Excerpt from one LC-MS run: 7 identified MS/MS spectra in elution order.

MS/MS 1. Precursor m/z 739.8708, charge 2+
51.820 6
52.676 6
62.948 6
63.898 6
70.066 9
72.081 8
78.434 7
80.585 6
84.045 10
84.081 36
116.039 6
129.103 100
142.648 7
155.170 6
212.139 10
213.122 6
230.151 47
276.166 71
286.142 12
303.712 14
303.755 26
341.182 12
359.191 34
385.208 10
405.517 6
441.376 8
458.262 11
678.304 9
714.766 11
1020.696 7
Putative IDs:
  TKEVTIEGETDTR - probable
Cleavages seen: 5 of 12
Residues the ladder does not order: T1-K2, T5-E7, G8-D11, T12-R13
Matched peaks: 72.081 (V immonium) | 84.045 (E-H2O immonium) | 84.081 (K-NH3 immonium) | 212.139 (b2-H2O+) | 213.122 (b2-NH3+) | 230.151 (b2+) | 276.166 (y2+) | 341.182 (b3-H2O+) | 359.191 (b3+) | 458.262 (b4+) | 678.304 (y6+)

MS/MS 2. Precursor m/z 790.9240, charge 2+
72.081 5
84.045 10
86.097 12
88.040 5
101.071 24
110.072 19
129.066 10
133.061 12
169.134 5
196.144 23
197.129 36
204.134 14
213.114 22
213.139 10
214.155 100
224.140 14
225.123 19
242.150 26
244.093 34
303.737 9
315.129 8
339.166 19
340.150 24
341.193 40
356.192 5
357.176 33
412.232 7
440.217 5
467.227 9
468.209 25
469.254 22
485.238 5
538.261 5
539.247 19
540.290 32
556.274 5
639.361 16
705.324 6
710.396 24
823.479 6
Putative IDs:
  QIDQATTIAVAGAHGK - secure
Cleavages seen: 12 of 15
Residues the ladder does not order: Q1-I2, G15-K16
Matched peaks: 72.081 (V immonium) | 84.045 (Q-NH3 immonium) | 86.097 (L/I immonium) | 88.040 (D immonium) | 101.071 (a1+) | 110.072 (H immonium) | 129.066 (internal-AG) | 204.134 (y2+) | 214.155 (a2+) | 224.140 (b2-H2O+) | 225.123 (b2-NH3+) | 242.150 (b2+) | 244.093 (internal-DQ) | 315.129 (internal-DQA) | 339.166 (b3-H2O+) | 340.150 (b3-NH3+) | 341.193 (y3+) | 357.176 (b3+) | 412.232 (y4+) | 467.227 (b4-H2O+) | 468.209 (b4-NH3+) | 469.254 (y5+) | 485.238 (b4+) | 538.261 (b5-H2O+) | 539.247 (b5-NH3+) | 540.290 (y6+) | 556.274 (b5+) | 639.361 (y7+) | 710.396 (y8+) | 823.479 (y9+)

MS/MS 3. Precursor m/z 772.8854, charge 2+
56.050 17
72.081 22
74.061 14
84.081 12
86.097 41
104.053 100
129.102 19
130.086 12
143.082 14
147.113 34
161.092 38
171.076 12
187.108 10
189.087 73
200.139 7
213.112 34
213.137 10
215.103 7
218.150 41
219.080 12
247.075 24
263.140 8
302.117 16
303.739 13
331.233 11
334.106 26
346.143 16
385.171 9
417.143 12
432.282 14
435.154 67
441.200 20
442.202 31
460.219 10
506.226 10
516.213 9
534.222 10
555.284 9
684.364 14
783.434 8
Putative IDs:
  TSMDVIDVHDTIAK - secure
Cleavages seen: 9 of 13
Residues the ladder does not order: T1-S2, M3-D4, I6-D7, H9-D10
Matched peaks: 72.081 (V immonium) | 74.061 (a1+) | 84.081 (K-NH3 immonium) | 86.097 (L/I immonium) | 104.053 (M immonium) | 129.102 (y1-H2O+) | 130.086 (y1-NH3+) | 147.113 (y1+) | 161.092 (a2+) | 171.076 (b2-H2O+) | 187.108 (internal-DV-CO) | 189.087 (b2+) | 200.139 (y2-H2O+) | 215.103 (internal-DV) | 218.150 (y2+) | 219.080 (internal-SM) | 247.075 (internal-MD) | 302.117 (b3-H2O+) | 331.233 (y3+) | 334.106 (internal-SMD) | 346.143 (internal-MDV) | 417.143 (b4-H2O+) | 432.282 (y4+) | 435.154 (b4+) | 506.226 (a5+) | 516.213 (b5-H2O+) | 534.222 (b5+) | 684.364 (y6+) | 783.434 (y7+)

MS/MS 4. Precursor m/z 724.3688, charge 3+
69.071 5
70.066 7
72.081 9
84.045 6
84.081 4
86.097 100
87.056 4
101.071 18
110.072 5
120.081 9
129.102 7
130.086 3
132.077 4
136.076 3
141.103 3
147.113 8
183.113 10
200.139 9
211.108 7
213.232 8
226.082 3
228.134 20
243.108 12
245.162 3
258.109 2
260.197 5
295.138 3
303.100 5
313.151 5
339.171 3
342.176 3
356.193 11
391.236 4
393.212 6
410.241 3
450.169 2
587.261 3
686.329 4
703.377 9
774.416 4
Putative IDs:
  INQVTNSHFVAADAPSQMLK - probable
Cleavages seen: 7 of 19
Residues the ladder does not order: I1-N2, V4-D13, P15-Q17
Matched peaks: 70.066 (P immonium) | 72.081 (V immonium) | 84.045 (Q-NH3 immonium) | 84.081 (K-NH3 immonium) | 86.097 (L/I immonium) | 87.056 (N immonium) | 101.071 (Q immonium) | 110.072 (H immonium) | 120.081 (F immonium) | 129.102 (y1-H2O+) | 130.086 (y1-NH3+) | 147.113 (y1+) | 200.139 (a2+) | 211.108 (b2-NH3+) | 228.134 (b2+) | 243.108 (internal-NQ) | 258.109 (internal-AAD) | 260.197 (y2+) | 295.138 (internal-PSQ-H2O) | 313.151 (internal-PSQ) | 342.176 (internal-NQV) | 356.193 (b3+) | 391.236 (y3+) | 703.377 (y6+) | 774.416 (y7+)

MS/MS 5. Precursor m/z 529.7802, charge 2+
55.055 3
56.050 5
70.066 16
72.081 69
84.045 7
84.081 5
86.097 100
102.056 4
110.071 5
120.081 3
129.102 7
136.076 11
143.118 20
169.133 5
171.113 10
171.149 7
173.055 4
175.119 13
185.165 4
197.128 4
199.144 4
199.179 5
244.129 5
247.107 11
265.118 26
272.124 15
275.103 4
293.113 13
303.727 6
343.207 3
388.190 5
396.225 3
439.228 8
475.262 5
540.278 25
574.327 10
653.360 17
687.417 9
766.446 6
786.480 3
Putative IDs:
  EYLLTTYR - secure
Cleavages seen: 5 of 7
Residues the ladder does not order: E1-Y2, T6-Y7
Matched peaks: 84.045 (E-H2O immonium) | 86.097 (L/I immonium) | 102.056 (a1+) | 136.076 (Y immonium) | 175.119 (y1+) | 265.118 (a2+) | 275.103 (b2-H2O+) | 293.113 (b2+) | 388.190 (b3-H2O+) | 439.228 (y3+) | 540.278 (y4+) | 653.360 (y5+) | 766.446 (y6+)
Probable second peptide in the scan: DGVVLVNVSR [z=2] - 173.055 (b2+) | 272.124 (b3+) | 475.262 (y4+) | 574.327 (y5+) | 687.417 (y6+) | 786.480 (y7+)

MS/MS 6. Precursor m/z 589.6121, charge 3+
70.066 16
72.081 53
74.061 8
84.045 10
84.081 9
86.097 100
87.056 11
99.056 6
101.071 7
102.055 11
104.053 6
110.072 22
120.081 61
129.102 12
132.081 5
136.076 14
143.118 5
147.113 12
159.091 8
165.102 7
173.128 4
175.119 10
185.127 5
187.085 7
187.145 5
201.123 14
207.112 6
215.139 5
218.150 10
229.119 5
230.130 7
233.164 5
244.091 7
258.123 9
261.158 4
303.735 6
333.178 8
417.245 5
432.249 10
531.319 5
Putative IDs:
  AWESLSFNEGDVVDAK - probable
Cleavages seen: 6 of 15
Residues the ladder does not order: A1-W2, E3-D11
Matched peaks: 72.081 (V immonium) | 74.061 (y1++) | 84.045 (E-H2O immonium) | 84.081 (K-NH3 immonium) | 86.097 (L/I immonium) | 87.056 (N immonium) | 102.055 (E immonium) | 120.081 (F immonium) | 129.102 (y1-H2O+) | 147.113 (y1+) | 159.091 (W immonium) | 201.123 (y2-NH3+) | 218.150 (y2+) | 230.130 (a2+) | 258.123 (b2+) | 333.178 (y3+) | 432.249 (y4+) | 531.319 (y5+)

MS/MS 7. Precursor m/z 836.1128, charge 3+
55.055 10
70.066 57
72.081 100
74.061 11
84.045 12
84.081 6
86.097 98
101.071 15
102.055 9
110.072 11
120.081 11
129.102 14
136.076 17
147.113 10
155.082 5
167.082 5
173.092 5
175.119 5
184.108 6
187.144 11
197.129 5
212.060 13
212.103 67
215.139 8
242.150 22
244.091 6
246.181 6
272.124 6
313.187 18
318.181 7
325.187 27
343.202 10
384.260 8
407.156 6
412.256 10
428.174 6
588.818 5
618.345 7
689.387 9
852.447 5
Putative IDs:
  AGIAVNEYLQTAVPNIYATGDVVK - probable
Cleavages seen: 9 of 23
Residues the ladder does not order: A1-I3, N6-V13, P14-I16, T19-V22
Matched peaks: 70.066 (P immonium) | 72.081 (V immonium) | 74.061 (y1++) | 84.045 (E-H2O immonium) | 84.081 (K-NH3 immonium) | 86.097 (L/I immonium) | 101.071 (a2+) | 102.055 (E immonium) | 129.102 (y1-H2O+) | 136.076 (Y immonium) | 147.113 (y1+) | 155.082 (internal-TA-H2O) | 173.092 (internal-TA) | 184.108 (internal-PN-CO) | 197.129 (internal-VP) | 212.103 (internal-PN) | 242.150 (b3+) | 244.091 (internal-NE) | 246.181 (y2+) | 272.124 (internal-GDV) | 313.187 (b4+) | 325.187 (internal-PNI) | 384.260 (a5+) | 407.156 (internal-NEY) | 412.256 (b5+) | 588.818 (y11++) | 618.345 (y6+) | 689.387 (y7+) | 852.447 (y8+)

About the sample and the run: The sample is from Fructobacillus tropaeoli. The study examines how the lactic acid bacterium Fructobacillus tropaeoli CRL 2034 makes selenoproteins. Cells were grown with 0 or 5 ppm selenium, and their cell-free extracts were separated by size-exclusion chromatography with selenium detection by ICP-MS. The main selenium peak was then digested and analysed by shotgun proteomics. Recorded for this sample: strain: CRL 2034; material: cell-free extract; medium: MRSf; time: 24 h growth; extract: size-exclusion chromatography selenium peak fraction, trypsin digest. Digest: trypsin. Instrument: Q Exactive HF (fragmentation by HCD).